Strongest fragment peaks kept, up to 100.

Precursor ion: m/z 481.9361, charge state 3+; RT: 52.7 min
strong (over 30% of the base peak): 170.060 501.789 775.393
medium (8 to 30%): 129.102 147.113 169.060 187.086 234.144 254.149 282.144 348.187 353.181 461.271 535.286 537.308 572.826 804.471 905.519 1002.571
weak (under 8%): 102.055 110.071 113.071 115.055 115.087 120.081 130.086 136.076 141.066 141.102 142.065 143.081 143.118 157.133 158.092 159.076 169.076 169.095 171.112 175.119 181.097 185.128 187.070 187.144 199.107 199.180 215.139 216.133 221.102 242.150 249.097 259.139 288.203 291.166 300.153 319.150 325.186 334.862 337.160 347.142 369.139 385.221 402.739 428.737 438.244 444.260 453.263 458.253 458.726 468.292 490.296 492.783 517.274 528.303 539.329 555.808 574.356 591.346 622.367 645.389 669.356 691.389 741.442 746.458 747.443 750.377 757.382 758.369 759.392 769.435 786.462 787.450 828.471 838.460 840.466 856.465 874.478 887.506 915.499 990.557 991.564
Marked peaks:
147.113	y1 +K
234.144	y2 +S
535.286	y5 +PGF
691.389	y6 +R
804.471	y7 +I
402.739	y7^2
905.519	y8 +T
453.263	y8^2
1002.571	y9 +P
501.789	y9^2
537.308	y10^2 +A
572.826	y11^2 +A
187.070	b2 +EG
300.153	b3 +I
129.102	y1-H2O
130.086	y1-NH3
216.133	y2-H2O
517.274	y5-H2O
259.139	y5-H2O^2
786.462	y7-H2O
787.450	y7-NH3
887.506	y8-H2O
444.260	y8-H2O^2
492.783	y9-H2O^2
528.303	y10-H2O^2
169.060	b2-H2O
282.144	b3-H2O
353.181	b4-H2O
102.055	a1
159.076	a2
115.087	int(AA-CO)
141.102	int(AP-CO)
143.081	int(AA)
143.118	int(GI-CO)
157.133	int(IA-CO)
169.095	int(AP)
171.112	int(GI)
181.097	int(PT-H2O)
185.128	int(IA)
187.144	int(TI-CO)
199.107	int(PT)
215.139	int(TI)
242.150	int(GIA)
458.253	int(RPGF)
468.292	int(PTIR)
622.367	int(PTIRPG)
120.081	imm(F)
Shortlist:
  EGIAAPTIRPGFSK (confident)
Monoisotopic mass: 1442.7882 Da
Mass error: -1.2 ppm
Backbone bonds with an ion: 10 of 13
Protein match: Dipeptidase (PBR_2039, D8DWK5)
Position in protein: 498-511
Species: Segatella baroniae
Likely interfering peptide: NAQHPFTAIIGGSK/3 at m/z 480.92, with y3 291.166, y4 348.187, y5 461.271, y6 574.356, y7 645.389, y10 990.557

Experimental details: Sample: Segatella baroniae B14. Sample conditions: strain: B14; material: cells; medium: M2-B. For digestion, trypsin was used. MS/MS on Q Exactive HF, fragmentation by HCD.